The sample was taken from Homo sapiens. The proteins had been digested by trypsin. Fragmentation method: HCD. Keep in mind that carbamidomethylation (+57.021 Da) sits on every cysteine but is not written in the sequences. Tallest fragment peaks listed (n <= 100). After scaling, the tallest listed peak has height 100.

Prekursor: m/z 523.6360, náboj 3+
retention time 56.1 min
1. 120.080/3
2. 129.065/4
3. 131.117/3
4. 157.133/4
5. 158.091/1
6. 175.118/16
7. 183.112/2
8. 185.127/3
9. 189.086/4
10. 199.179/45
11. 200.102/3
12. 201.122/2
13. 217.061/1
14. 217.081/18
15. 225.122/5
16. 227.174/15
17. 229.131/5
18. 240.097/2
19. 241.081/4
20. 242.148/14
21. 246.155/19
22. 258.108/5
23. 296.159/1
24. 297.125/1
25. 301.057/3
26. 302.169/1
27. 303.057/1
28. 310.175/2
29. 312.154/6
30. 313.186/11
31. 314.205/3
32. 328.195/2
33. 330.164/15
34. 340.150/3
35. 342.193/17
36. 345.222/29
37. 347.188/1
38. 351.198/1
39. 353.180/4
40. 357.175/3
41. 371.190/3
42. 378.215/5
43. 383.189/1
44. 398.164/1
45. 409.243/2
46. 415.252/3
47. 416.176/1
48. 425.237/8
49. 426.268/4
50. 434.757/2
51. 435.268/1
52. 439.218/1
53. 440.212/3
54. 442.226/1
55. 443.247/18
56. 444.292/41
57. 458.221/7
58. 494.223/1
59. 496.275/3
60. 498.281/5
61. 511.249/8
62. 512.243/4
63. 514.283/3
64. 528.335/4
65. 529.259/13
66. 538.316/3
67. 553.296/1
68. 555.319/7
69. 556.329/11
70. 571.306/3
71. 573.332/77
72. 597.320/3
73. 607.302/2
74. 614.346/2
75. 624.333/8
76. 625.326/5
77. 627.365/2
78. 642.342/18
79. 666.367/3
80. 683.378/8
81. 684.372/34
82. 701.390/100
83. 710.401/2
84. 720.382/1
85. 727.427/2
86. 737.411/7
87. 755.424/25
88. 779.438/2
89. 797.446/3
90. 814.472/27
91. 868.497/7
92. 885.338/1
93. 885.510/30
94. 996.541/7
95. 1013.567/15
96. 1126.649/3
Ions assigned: y1 +R = 175.12 | y2 +A = 246.16 | y3 +V = 345.22 | y4 +V = 444.29 | y5 +E = 573.33 | y6 +Q = 701.39 | y6 2+ = 351.20 | y7 +L = 814.47 | y8 +A = 885.51 | y9 +Q = 1013.57 | y10 +I = 1126.65 | b2 +II = 227.17 | b3 +S = 314.21 | b4 +E = 443.25 | b5 +I = 556.33 | b7 +QA = 755.42 | y1-NH3 = 158.09 | y2-NH3 = 229.13 | y3-NH3 = 328.20 | y5-H2O = 555.32 | y6-H2O = 683.38 | y6-H2O 2+ = 342.19 | y7-NH3 = 797.45 | y9-NH3 = 996.54 | y9-H2O 2+ = 498.28 | b4-H2O = 425.24 | b5-H2O = 538.32 | b7-H2O = 737.41 | a2 = 199.18 | a4 = 415.25 | a5 = 528.34 | a7 = 727.43 | int(AL-CO) = 157.13 | int(IS-H2O) = 183.11 | int(AL) = 185.13 | int(SE-CO) = 189.09 | int(QA) = 200.10 | int(IS) = 201.12 | int(SE) = 217.08 | int(QE-H2O) = 240.10 | int(IQ) = 242.15 | int(QE) = 258.11 | int(ISE-H2O) = 312.15 | int(IQA) = 313.19 | int(ISE) = 330.16 | int(EIQ-H2O) = 353.18 | int(QEV) = 357.18 | int(EIQ) = 371.19 | int(IQAL) = 426.27 | int(EIQA) = 442.23 | int(SEIQ) = 458.22
Hits:
  IISEIQALQEVVAR (confidence 99%)
Mods: none
Molecular formula: C69H121N19O22
Explained intensity: 79%
Bonds covered: 12 of 13
Measured neutral mass: 1567.886 Da
Order taken from the database: none